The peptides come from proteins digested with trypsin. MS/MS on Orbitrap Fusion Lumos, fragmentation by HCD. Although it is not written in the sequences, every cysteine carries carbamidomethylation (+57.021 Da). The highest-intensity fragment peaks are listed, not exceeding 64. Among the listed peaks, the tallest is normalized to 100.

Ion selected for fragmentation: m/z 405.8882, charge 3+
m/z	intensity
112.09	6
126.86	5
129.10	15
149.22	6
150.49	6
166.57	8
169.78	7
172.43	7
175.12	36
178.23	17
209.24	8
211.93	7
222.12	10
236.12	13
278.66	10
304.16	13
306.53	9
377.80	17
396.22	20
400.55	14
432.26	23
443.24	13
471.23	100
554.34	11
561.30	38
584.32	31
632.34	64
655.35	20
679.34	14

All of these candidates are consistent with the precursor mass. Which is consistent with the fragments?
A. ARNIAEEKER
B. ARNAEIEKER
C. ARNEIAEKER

C, sequence ARNEIAEKER.

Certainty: 0.99
Annotated peaks:
y1: 175.12
y2: 304.16
y3: 432.26
y4: 561.30
y5: 632.34
b4: 471.23
b4²⁺: 236.12
b5: 584.32
b6: 655.35
a4: 443.24
imm R-NH3: 112.09